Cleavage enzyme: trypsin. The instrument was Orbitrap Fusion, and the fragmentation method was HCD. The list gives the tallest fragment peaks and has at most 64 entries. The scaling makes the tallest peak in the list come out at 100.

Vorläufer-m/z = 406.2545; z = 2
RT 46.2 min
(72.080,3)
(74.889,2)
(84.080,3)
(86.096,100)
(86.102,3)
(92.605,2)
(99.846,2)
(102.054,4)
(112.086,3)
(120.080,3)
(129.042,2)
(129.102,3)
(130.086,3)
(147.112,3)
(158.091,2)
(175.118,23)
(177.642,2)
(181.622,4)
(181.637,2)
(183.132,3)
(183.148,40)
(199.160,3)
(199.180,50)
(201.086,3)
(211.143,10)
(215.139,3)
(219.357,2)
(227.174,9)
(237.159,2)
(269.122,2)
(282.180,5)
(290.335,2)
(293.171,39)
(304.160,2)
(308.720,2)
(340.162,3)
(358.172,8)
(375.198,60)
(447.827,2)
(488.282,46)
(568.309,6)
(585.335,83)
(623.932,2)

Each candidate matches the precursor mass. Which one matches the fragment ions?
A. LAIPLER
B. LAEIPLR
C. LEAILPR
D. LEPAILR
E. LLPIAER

Option E.

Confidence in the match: 98%
Peak labels:
  86.096 L/I immonium
  585.335 y5
  375.198 y3
  199.180 a2
  488.282 y4
  183.148 internal LP-CO
  293.171 y5²⁺
  175.118 y1
  211.143 internal LP
  227.174 b2
  358.172 y3-NH3
  568.309 y5-NH3
  282.180 internal PIA
  102.054 E immonium
  201.086 internal AE
  112.086 R-NH3 immonium
  158.091 y1-NH3
  304.160 y2